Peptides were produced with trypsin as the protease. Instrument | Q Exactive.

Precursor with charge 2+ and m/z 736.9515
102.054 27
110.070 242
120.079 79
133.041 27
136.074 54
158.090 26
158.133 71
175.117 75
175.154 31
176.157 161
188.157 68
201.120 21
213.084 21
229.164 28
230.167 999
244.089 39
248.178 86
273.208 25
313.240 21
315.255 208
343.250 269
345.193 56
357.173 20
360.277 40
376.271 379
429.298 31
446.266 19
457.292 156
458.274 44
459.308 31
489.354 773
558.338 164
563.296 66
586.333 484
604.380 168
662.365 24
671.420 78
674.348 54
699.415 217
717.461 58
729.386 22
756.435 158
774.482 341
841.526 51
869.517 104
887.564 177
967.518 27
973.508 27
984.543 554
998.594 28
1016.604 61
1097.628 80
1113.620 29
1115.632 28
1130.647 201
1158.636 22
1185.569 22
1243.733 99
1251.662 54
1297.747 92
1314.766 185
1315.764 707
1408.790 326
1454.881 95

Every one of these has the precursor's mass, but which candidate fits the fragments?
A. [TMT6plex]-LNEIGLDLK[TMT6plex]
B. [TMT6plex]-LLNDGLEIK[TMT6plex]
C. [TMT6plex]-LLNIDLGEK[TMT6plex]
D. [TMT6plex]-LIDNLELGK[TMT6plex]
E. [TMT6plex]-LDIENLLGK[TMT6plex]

Final answer: A, [TMT6plex]-LNEIGLDLK[TMT6plex]. The matched b and y ions number 16 for A, 6 for B, 4 for C, 4 for D and 5 for E.

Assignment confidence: 0.99
Assignments:
* 376.271 = y1
* 489.354 = y2
* 604.380 = y3
* 717.461 = y4
* 774.482 = y5
* 887.564 = y6
* 1016.604 = y7
* 1130.647 = y8
* 343.250 = b1
* 457.292 = b2
* 586.333 = b3
* 699.415 = b4
* 756.435 = b5
* 869.517 = b6
* 984.543 = b7
* 1097.628 = b8
* 998.594 = y7-18
* 1113.620 = y8-17
* 967.518 = b7-17
* 315.255 = a1
* 429.298 = a2
* 558.338 = a3
* 671.420 = a4
* 841.526 = a6
* 244.089 = internal NE
* 357.173 = internal NEI
* 102.054 = imm. E
* 230.167 = whole tag